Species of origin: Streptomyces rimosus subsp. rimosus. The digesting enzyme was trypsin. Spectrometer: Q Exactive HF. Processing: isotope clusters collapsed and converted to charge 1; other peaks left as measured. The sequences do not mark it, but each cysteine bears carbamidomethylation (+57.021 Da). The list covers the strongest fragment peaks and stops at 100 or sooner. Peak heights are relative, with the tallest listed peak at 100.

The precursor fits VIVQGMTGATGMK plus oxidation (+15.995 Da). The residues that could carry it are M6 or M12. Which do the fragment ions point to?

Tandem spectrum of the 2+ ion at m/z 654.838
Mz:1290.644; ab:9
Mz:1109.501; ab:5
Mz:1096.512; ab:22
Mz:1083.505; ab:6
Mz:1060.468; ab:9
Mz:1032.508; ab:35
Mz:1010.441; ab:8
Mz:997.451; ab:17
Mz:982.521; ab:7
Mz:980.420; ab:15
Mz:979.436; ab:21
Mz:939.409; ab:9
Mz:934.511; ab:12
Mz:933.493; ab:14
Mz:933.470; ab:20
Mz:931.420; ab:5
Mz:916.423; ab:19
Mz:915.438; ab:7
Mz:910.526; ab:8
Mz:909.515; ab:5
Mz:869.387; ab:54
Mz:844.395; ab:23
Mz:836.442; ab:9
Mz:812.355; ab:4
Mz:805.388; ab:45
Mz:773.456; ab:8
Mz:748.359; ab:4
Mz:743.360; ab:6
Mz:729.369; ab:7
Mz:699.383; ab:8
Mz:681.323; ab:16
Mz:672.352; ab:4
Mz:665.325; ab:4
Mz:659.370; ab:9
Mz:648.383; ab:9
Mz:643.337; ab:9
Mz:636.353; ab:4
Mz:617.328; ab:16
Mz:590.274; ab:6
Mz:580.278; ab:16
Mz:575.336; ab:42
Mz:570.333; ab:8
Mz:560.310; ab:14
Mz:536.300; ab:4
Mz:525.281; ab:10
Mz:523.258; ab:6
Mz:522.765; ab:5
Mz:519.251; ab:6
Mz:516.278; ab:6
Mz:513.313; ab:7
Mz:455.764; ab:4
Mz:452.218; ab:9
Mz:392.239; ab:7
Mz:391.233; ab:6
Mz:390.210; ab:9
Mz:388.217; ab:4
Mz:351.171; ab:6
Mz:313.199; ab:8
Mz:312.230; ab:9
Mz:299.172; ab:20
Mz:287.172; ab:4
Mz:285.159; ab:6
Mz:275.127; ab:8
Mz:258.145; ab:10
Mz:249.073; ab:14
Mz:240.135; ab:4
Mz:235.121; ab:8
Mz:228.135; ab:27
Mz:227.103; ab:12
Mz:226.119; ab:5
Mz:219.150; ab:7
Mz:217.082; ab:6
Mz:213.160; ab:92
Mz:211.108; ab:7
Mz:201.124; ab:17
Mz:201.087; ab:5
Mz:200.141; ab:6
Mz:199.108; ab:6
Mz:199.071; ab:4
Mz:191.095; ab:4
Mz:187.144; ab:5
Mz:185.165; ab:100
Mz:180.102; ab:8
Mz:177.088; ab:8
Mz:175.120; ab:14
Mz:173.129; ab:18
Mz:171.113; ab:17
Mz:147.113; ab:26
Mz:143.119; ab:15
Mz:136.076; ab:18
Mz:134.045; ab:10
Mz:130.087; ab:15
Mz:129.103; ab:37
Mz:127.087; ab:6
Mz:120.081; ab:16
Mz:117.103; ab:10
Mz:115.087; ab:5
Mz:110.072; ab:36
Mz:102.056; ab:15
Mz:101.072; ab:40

VIVQGMTGATGM(ox)K, with M12 as the site. Checked against y4 at 452.218, y6 at 580.278 and y7 at 681.323: M12 fits, no fit for M6.

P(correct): 99%
Identified fragments:
101.072 imm(Q)
129.103 y1-H2O
130.087 y1-NH3
147.113 y1
185.165 a2
213.160 b2
285.159 VQG internal
287.172 y3-CH4SO
312.230 b3
351.171 y3
388.217 y4-CH4SO
452.218 y4
516.278 y6-CH4SO
523.258 y5
580.278 y6
617.328 y7-CH4SO
681.323 y7
805.388 y9-CH4SO
812.355 y8
869.387 y9
979.436 y10-H2O
980.420 y10-NH3
997.451 y10
1096.512 y11